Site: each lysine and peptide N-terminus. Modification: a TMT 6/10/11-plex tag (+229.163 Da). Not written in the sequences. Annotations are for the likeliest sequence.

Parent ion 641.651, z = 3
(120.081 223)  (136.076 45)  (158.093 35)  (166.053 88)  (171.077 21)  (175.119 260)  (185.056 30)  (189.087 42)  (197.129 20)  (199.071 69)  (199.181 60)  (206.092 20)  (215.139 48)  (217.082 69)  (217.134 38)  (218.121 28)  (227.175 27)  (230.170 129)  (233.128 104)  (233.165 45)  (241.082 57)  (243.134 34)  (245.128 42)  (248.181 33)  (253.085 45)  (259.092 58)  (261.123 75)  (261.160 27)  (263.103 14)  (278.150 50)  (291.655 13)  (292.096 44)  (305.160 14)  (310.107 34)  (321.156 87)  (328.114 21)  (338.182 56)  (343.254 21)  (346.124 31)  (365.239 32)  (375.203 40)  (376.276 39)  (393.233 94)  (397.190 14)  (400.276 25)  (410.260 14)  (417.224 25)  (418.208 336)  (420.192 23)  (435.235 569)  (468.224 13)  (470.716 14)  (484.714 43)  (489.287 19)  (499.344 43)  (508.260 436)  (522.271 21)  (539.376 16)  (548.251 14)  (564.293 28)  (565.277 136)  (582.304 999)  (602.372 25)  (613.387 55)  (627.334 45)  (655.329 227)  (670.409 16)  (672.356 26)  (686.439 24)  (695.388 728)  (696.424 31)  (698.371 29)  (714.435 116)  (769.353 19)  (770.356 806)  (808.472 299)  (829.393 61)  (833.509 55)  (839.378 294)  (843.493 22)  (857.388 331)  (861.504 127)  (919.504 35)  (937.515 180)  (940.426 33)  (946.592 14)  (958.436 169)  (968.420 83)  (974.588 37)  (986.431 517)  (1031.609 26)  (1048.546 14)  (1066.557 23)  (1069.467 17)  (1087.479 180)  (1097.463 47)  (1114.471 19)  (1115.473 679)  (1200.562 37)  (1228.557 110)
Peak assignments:
175.119,y1 +R
338.182,y2 +Y
435.235,y3 +P
218.121,y3^2
582.304,y4 +F
291.655,y4^2
695.388,y5 +I
808.472,y6 +L
937.515,y7 +E
1066.557,y8 +E
393.233,b1 +Y
508.260,b2 +D
655.329,b3 +F
770.356,b4 +D
857.388,b5 +S
986.431,b6 +E
1115.473,b7 +E
1228.557,b8 +L
158.093,y1-17
321.156,y2-17
417.224,y3-18
418.208,y3-17
564.293,y4-18
565.277,y4-17
919.504,y7-18
1048.546,y8-18
839.378,b5-18
968.420,b6-18
1097.463,b7-18
365.239,a1
627.334,a3
829.393,a5
958.436,a6
1087.479,a7
1200.562,a8
189.087,internal-SE-28
199.071,internal-SE-18
199.181,internal-LI-28
215.139,internal-EL-28
217.082,internal-SE
217.134,internal-FP-28
227.175,internal-LI
233.128,internal-PY-28
233.165,internal-IF-28
241.082,internal-EE-18
243.134,internal-EL
245.128,internal-FP
259.092,internal-EE
261.123,internal-PY
261.160,internal-IF
263.103,internal-DF
328.114,internal-SEE-18
346.124,internal-SEE
120.081,imm(F)
136.076,imm(Y)
230.170,cleaved tag
ID: YDFDSEELIFPYR (0.99)
Modified residues: only the fixed ones
Elemental formula: C88[13C]4H128N17[15N]O27
Calculated mass: 1921.9301 Da
Bond coverage: 12 of 12
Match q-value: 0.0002
Protein match: Carboxylic ester hydrolase (alpha-Est7, Q9VIB5)
Location: 447-459
Taxon: Drosophila melanogaster
Residues the ladder does not order: none

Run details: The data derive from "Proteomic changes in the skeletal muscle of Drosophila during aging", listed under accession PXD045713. In terms of species, the sample is from Drosophila melanogaster. enzyme=trypsin. The fragmentation method was HCD, and the measurements were made on Orbitrap Fusion.